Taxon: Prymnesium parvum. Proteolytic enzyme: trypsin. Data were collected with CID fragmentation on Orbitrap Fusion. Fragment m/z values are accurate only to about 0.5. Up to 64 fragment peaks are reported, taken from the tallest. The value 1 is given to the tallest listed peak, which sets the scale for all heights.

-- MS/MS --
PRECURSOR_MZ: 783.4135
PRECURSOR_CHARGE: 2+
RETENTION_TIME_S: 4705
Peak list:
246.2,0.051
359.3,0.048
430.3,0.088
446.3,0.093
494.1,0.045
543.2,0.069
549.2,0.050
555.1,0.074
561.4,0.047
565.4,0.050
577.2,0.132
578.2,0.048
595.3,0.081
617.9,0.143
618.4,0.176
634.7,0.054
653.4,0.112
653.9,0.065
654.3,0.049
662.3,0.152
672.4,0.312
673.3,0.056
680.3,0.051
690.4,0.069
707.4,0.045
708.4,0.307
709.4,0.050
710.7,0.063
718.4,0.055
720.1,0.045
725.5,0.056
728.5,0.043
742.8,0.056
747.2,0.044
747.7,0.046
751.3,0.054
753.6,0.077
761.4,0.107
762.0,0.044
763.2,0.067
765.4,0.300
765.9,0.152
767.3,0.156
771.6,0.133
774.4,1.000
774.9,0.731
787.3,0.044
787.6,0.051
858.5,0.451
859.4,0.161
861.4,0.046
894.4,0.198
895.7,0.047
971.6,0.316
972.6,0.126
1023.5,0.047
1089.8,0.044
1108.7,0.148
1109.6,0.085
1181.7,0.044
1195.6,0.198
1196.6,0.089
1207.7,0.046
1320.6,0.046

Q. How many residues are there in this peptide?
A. The peptide has 14 residues.

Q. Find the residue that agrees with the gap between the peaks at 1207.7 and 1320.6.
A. They sit 112.9 apart, and that matches leucine or isoleucine (L/I) (residue mass 113.1).

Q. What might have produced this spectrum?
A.
1. EIQSHLADELALAR, secure

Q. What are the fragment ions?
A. 774.4 -> p-H2O++; 858.5 -> y8; 971.6 -> y9; 672.4 -> y6; 708.4 -> b6; 894.4 -> b8; 1195.6 -> y11; 859.4 -> y8 isotope; 662.3 -> y12++; 1108.7 -> y10; 577.2 -> b5-H2O; 972.6 -> y9 isotope; 653.4 -> y12-H2O++; 761.4 -> b7-H2O; 1196.6 -> y11 isotope; 430.3 -> y4 or a4; 1109.6 -> y10 isotope; 595.3 -> b5; 690.4 -> b6-H2O; 543.2 -> y5; 673.3 -> y6 isotope; 246.2 -> y2; 680.3 -> a6; 709.4 -> b6 isotope; 359.3 -> y3; 1023.5 -> b9; 1207.7 -> b11; 1320.6 -> b12